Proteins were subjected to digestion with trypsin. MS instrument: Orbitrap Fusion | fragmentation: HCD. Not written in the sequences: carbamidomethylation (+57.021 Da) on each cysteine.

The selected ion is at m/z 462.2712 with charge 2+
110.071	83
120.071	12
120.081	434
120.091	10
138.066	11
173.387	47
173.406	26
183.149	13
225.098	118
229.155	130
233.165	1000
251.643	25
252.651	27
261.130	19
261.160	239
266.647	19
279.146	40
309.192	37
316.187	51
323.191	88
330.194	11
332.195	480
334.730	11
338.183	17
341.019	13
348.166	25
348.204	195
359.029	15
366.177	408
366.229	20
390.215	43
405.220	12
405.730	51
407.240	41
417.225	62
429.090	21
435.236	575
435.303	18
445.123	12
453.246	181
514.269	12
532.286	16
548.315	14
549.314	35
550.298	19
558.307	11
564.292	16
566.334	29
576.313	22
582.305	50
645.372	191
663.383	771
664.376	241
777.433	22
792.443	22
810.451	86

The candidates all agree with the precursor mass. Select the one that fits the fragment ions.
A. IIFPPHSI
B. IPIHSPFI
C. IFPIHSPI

Chosen: C (IFPIHSPI). The counts of b and y ions that match are 5 for A, 6 for B and 10 for C.

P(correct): 99%
What each peak is: 233.165 a2, 663.383 y6, 435.236 y4-H2O, 332.195 y6++, 120.081 imm(F), 261.160 b2, 348.204 internal PIH, 645.372 y6-H2O, 453.246 y4, 229.155 y2, 225.098 internal HS, 323.191 y6-H2O++, 810.451 y7, 110.071 imm(H), 405.730 y7++, 316.187 y3, 566.334 y5, 792.443 b7, 338.183 internal IHS, 532.286 internal PIHSP, 548.315 y5-H2O